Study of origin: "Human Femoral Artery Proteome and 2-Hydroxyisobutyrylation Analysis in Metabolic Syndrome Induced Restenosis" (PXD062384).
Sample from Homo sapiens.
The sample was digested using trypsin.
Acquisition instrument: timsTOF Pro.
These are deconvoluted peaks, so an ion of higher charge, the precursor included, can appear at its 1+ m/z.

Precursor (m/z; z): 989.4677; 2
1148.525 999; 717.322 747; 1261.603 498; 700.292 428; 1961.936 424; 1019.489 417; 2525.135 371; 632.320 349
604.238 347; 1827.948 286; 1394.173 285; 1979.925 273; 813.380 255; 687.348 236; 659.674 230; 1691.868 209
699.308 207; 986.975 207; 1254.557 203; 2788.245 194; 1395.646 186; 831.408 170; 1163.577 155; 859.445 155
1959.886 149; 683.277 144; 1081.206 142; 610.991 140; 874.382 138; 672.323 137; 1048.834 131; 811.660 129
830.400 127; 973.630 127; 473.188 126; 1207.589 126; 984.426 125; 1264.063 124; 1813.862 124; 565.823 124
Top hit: SWDTNLIEC[+57.0215]NLDQELK (0.90)
Modified residues: carbamidomethylation on C9 | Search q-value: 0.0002 | Taxon: Homo sapiens | Precursor neutral mass: 1976.921 Da
Peaks accounted for: b5 (604.238) | y5 (632.320) | b6-H2O (699.308) | b6-NH3 (700.292) | b6 (717.322) | b7-NH3 (813.380) | b7 (830.400) | y7 (859.445) | y8 (1019.489) | y9 (1148.525) | y10 (1261.603)